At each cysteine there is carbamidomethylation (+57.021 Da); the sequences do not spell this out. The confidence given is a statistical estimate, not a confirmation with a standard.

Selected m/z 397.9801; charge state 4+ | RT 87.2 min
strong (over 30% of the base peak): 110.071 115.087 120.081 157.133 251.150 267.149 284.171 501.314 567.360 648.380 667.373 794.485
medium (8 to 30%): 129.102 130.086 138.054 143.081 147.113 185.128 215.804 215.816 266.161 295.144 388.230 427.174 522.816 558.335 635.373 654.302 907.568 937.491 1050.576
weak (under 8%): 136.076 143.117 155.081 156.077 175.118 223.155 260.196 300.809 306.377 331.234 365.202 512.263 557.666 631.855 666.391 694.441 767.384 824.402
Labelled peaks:
- 147.113: y1
- 284.171: y2
- 567.360: y5
- 794.485: y8
- 907.568: y9
- 522.816: y10 2+
- 558.335: y11 2+
- 631.855: y12 2+
- 667.373: y13 2+
- 143.081: b2
- 129.102: y1-H2O
- 130.086: y1-NH3
- 266.161: y2-H2O
- 635.373: y13-CH4SO 2+
- 115.087: a2
- 157.133: internal AI-CO
- 185.128: internal AI
- 223.155: internal HL-CO
- 251.150: internal HL
- 427.174: internal AM[+15.9949]AH
- 110.071: imm(H)
Top candidate: AAIAM[+15.9949]AHLGGIGIIHK 99%
Modified residues: oxidation on M5 | Elemental formula: C71H121N21O18S | Calculated mass: 1587.8919 Da | Precursor mass error: -0.4 ppm | Share of listed intensity explained: 55% | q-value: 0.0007 | Order not shown by the fragments: G9-I11, G12-I14

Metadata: Sample conditions: organism: microbial mat metagenome (Epsilon- and Gammaproteobacteria); material: filamentous microbial biofilm; setting: shallow-water marine gas vent, about 3 m depth; extract: total protein, Laemmli buffer and urea, in-gel trypsin digest; method: label-free nanoLC-MS/MS, C18, Q Exactive HF, data-dependent acquisition. The proteins had been digested by trypsin.